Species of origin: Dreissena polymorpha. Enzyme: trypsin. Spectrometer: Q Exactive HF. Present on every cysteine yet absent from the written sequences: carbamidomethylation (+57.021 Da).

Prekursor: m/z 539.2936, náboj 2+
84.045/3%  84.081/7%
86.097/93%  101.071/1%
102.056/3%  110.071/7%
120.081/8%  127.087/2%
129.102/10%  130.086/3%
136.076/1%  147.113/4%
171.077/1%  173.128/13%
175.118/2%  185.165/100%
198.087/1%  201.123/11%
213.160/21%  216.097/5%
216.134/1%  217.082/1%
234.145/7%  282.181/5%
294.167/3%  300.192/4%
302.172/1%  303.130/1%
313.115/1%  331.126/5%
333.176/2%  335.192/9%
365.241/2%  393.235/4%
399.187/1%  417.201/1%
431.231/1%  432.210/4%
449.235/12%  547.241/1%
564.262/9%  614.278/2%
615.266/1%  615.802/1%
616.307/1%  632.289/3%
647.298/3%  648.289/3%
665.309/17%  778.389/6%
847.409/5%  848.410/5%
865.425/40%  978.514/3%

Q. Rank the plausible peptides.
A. VISLTDNTSK 99%

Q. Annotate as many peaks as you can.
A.
84.08,imm(K-NH3)
86.10,imm(L/I)
129.10,y(1)-H2O
130.09,y(1)-NH3
147.11,y(1)
173.13,internal-IS-CO
185.17,a(2)
198.09,internal-NT-H2O
201.12,internal-IS
213.16,b(2)
216.10,internal-NT
216.13,y(2)-H2O
217.08,internal-TD
234.15,y(2)
282.18,b(3)-H2O
300.19,b(3)
302.17,internal-SLT
303.13,internal-NTS
313.12,internal-TDN-H2O
331.13,internal-TDN
335.19,y(3)
432.21,y(4)-NH3
449.24,y(4)
564.26,y(5)
647.30,y(6)-H2O
648.29,y(6)-NH3
665.31,y(6)
778.39,y(7)
847.41,y(8)-H2O
865.43,y(8)
978.51,y(9)

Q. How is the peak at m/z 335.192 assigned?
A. m/z 335.192 is y(3): the last 3 residues (TSK), charge 1+.